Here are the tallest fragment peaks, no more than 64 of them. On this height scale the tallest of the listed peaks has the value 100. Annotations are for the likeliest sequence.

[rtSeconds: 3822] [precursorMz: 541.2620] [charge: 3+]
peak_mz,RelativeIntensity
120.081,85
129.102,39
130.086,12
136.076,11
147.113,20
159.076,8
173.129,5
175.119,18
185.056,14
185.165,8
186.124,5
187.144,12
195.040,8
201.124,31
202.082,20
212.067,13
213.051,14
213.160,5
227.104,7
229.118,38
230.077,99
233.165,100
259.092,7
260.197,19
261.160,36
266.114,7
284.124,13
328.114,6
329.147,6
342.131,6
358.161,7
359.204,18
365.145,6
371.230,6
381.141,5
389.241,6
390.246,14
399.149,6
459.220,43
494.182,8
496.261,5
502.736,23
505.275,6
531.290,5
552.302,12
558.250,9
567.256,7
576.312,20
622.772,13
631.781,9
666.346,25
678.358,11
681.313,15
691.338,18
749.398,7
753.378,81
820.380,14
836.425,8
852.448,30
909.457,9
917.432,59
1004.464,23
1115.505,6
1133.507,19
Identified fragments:
- y1, 175.119
- y3, 390.246
- y4, 505.275
- y5, 576.312
- y6, 691.338
- y7, 820.380
- y8, 917.432
- y8++, 459.220
- y9, 1004.464
- y9++, 502.736
- y10, 1133.507
- y10++, 567.256
- y11++, 631.781
- y12++, 681.313
- b2, 261.160
- y10-H2O, 1115.505
- y10-H2O++, 558.250
- y11-H2O++, 622.772
- a2, 233.165
- int. IV-CO, 185.165
- int. VE-CO, 201.124
- int. IV, 213.160
- int. PE, 227.104
- int. VE, 229.118
- int. EE, 259.092
- int. PED, 342.131
- int. VEE, 358.161
- imm. F, 120.081
Proposed peptide: FIVEESPEDADSKR
P(correct): 99%
Other possibilities: none
Mods: none
Chemical formula: C69H108N18O27
Precursor mass error: +0.6 ppm
Matched intensity: 53%
Cleavages seen: 11 of 13
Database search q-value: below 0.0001
Measured neutral mass: 1620.764 Da
Residues the ladder does not order: F1-I2, S12-K13
Apparently also in the isolation window: DNVSNYELK/2 at m/z 541.26, with y1 147.113, b2 230.077, y2 260.197, b3 329.147, y3 389.241, y4 552.302, y5 666.346, y6 753.378, y7 852.448

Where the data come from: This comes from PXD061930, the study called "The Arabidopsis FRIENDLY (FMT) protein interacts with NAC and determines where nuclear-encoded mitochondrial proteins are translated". The sample was taken from Arabidopsis thaliana. Sample details: material: seedlings; time: 8 days growth, 6 h biotin labelling; medium: liquid medium; extract: streptavidin-purified biotinylated proteins, on-bead trypsin digest. Proteolysis: trypsin. Measurements were performed with Q Exactive Plus as the instrument.